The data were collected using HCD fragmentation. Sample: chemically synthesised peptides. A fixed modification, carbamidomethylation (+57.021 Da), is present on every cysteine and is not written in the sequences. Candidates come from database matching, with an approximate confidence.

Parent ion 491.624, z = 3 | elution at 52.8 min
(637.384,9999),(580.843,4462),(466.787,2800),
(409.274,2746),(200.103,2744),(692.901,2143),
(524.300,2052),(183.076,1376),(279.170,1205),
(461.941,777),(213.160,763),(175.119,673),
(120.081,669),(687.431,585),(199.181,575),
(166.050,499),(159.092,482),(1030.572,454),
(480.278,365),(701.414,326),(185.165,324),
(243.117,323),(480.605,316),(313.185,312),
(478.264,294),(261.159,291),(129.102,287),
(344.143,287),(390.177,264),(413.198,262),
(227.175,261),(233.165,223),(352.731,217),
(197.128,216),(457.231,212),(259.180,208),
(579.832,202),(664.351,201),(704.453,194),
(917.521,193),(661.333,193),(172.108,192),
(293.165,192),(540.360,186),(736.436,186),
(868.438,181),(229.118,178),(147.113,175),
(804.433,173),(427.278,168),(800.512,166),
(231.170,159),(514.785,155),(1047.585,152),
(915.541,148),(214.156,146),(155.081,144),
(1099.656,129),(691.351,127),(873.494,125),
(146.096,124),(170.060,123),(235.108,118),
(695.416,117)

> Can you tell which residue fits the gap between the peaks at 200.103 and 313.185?
The step is 113.082; leucine or isoleucine (L/I) has residue mass 113.084 and matches it.

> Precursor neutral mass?
That works out to 1471.850 Da: (m/z − 1.00728) × 3.

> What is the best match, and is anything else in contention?
AQLLDDIFIRLR, confident, 99%

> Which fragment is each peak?
imm F at 120.081 | a(2) at 172.108 | y(1) at 175.119 | b(2)-NH3 at 183.076 | int LL-CO at 199.181 | b(2) at 200.103 | int LL at 227.175 | int LD at 229.118 | int IF-CO at 233.165 | int IF at 261.159 | b(3) at 313.185 | int LDD at 344.143 | y(5)++ at 352.731 | y(6)++ at 409.274 | y(3)-NH3 at 427.278 | int LLDD at 457.231 | y(7)++ at 466.787 | y(8)++ at 524.300 | y(4)-NH3 at 540.360 | y(9)++ at 580.843 | y(10)++ at 637.384 | y(5)-NH3 at 687.431 | y(11)-NH3++ at 692.901 | y(11)++ at 701.414 | y(5) at 704.453 | y(6)-NH3 at 800.512 | y(7)-NH3 at 915.541 | y(8)-NH3 at 1030.572 | y(8) at 1047.585